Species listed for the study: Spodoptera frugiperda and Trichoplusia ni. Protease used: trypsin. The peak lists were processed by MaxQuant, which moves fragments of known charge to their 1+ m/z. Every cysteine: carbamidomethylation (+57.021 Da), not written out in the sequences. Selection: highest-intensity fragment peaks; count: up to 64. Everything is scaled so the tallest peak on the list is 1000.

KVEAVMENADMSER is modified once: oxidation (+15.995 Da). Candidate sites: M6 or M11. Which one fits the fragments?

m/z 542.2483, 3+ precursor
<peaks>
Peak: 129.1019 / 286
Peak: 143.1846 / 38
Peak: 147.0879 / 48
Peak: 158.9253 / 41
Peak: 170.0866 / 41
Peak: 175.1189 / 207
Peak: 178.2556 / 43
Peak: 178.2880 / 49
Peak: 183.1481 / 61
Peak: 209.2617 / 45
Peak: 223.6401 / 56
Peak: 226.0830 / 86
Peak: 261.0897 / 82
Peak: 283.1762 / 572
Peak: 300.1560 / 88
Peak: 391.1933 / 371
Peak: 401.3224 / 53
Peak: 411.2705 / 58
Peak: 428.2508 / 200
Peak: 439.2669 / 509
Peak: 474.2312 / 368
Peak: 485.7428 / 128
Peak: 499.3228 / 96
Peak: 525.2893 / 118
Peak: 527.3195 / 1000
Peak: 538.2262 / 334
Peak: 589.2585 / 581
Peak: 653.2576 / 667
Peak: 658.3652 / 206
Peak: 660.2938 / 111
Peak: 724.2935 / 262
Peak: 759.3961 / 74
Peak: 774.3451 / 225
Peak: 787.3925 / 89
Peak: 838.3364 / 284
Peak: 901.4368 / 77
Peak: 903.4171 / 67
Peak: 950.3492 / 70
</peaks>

The modification is located at M11, i.e. KVEAVMENADM[+15.9949]SER. y(4) at 538.2262, y(5) at 653.2576 and y(7) at 838.3364: consistent with M11, not with M6.

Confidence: high
Ions assigned:
y(1): 175.1189
y(3): 391.1933
y(4): 538.2262
y(5): 653.2576
y(6): 724.2935
y(7): 838.3364
b(4): 428.2508
b(5): 527.3195
b(6): 658.3652
b(8): 901.4368
y(4)-CH4SO: 474.2312
y(5)-CH4SO: 589.2585
y(6)-CH4SO: 660.2938
y(8)-NH3: 950.3492
a(5): 499.3228
internal-ME: 261.0897
internal-VEA: 300.1560